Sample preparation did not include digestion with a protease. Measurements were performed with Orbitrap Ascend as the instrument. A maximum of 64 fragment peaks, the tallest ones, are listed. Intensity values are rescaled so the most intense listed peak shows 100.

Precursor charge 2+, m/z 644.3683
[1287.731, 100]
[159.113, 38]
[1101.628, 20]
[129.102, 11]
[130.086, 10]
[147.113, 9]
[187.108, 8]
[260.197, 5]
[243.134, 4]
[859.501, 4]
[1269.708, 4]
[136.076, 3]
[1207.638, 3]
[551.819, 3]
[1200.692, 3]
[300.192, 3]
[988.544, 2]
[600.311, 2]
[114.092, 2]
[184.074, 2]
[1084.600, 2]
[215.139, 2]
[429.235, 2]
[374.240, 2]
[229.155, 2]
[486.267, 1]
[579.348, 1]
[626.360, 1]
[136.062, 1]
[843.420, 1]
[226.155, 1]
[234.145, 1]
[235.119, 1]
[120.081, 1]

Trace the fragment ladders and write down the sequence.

Taking the precursor at m/z 644.3683 with its charge of 2+, we get a neutral mass of 1286.722 Da.

From the C-terminus, the y series, with water plus one proton (19.018) as its origin:
y1 147.113: +128.095 = K
y2 260.197: +113.084 = L/I
y3 374.240: +114.043 = N
y ion 859.501: +485.261 = unidentified residues
y ion 988.544: +129.043 = E
y ion 1101.628: +113.084 = L/I
y ion 1200.692: +99.064 = V
Taking the last y ion from MH+ leaves 87.04 = S

Series: b; read from: N-terminus; start: a proton (1.007):
b2 187.108: +186.101 = a mass that would fit S + V
b3 300.192: +113.084 = L/I
b4 429.235: +129.043 = E

What the steps support is SVLE<gap 485.261>NLK; they leave the rest open. Read L as L or I.

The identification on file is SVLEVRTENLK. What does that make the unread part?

VRTE accounts for the 485.261 gap (calc. 485.260).
The whole peptide comes to 1286.719 Da, against 1286.722 measured.

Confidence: very high, 99%
Fragment ions:
1287.73  parent
159.11  a2
1101.63  y9
129.10  y1-H2O
130.09  y1-NH3
147.11  y1
187.11  b2
260.20  y2
243.13  LE internal
859.50  y7
1200.69  y10
300.19  b3
988.54  y8
1084.60  y9-NH3
215.14  LE-CO internal
429.24  b4
374.24  y3
486.27  y8-NH3^2+